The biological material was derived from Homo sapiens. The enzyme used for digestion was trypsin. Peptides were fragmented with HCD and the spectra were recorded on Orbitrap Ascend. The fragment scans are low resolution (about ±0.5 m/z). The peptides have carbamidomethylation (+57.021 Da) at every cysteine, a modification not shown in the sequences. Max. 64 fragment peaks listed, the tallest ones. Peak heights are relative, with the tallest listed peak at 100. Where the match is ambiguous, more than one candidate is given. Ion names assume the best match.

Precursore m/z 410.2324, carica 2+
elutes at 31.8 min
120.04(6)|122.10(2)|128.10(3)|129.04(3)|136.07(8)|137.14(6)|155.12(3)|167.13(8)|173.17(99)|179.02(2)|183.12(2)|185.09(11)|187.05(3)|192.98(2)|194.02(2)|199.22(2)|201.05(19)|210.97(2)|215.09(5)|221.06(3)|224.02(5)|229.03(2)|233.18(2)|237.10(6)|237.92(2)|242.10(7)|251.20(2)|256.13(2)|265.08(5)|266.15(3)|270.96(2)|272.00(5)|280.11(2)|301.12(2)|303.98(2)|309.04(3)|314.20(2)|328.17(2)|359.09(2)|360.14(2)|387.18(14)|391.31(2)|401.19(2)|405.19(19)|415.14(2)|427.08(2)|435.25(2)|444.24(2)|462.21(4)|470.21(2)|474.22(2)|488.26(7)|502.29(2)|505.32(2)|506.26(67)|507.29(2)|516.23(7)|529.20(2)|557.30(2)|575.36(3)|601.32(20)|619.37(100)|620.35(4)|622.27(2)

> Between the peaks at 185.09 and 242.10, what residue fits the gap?
Spacing 57.01 -> glycine (G), residue mass 57.02.

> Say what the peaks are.
185.09: y1, 242.10: y2, 405.19: y3, 506.26: y4, 619.37: y5, 201.05: b2, 314.20: b3, 167.13: y1-18, 387.18: y3-18, 488.26: y4-18, 601.32: y5-18, 183.12: b2-18, 173.17: a2, 136.07: imm(Y), 507.29: y4 13C, 620.35: y5 13C

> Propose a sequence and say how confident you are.
SLLTYGR[+10.0083], 0.99

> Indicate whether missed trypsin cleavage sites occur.
There are none.

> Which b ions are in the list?
b2 and b3.

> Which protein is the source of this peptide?
Cytochrome b-c1 complex subunit 1, mitochondrial (UQCRC1, P31930), residues 416 to 422.